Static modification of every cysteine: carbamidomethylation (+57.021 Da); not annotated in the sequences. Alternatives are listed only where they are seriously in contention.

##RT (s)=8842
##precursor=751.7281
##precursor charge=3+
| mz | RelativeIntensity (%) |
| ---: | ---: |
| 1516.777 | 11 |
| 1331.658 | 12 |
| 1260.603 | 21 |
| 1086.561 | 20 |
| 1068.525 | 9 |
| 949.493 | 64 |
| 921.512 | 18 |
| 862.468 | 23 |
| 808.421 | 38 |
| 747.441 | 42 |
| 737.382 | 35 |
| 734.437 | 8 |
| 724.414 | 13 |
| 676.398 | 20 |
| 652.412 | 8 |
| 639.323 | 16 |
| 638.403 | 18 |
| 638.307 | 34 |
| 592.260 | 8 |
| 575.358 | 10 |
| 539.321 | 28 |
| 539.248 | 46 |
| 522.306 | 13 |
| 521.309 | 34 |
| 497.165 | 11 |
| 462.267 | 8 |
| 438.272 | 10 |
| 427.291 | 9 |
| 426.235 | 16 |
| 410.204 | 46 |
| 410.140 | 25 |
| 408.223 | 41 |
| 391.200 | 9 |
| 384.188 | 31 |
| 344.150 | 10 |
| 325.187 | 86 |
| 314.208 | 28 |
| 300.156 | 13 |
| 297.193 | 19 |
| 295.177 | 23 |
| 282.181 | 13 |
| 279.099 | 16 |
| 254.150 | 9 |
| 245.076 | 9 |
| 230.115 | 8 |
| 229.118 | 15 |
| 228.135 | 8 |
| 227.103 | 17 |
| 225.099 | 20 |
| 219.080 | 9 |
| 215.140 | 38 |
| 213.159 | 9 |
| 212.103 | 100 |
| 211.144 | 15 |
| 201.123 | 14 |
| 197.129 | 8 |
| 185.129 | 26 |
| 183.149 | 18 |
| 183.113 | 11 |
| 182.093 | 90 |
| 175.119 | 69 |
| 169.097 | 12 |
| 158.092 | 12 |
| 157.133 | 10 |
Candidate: [Gln->pyro-Glu]-QALDEVVALASSHSDATLSSLR, 90%
PTMs: cyclisation to pyroglutamate on the N-terminus
Calculated monoisotopic mass: 2252.1285 Da
Error: +15.1 ppm
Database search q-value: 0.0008
Organism: Chlamydomonas reinhardtii
Neutral mass: 2252.162 Da
Order not fixed by the main ion series: Q1-L9, S19-L21
Identified fragments: y1 = 175.119 | y9 = 949.493 | y7 = 747.441 | y8 = 862.468 | y12 = 1260.603 | y6 = 676.398 | y10 = 1086.561 | int ALD = 300.156 | y1-NH3 = 158.092 | y13 = 1331.658 | y5 = 575.358 | y10-H2O = 1068.525 | y4 = 462.267

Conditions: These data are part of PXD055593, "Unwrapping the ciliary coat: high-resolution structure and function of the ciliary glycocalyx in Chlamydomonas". The sample was prepared from Chlamydomonas reinhardtii. Recorded for this sample: strain: M32; genotype: wild type; material: isolated cilia. Enzymatic digestion was performed using trypsin. The mass spectrometer used was Q Exactive HF, with HCD as the fragmentation method.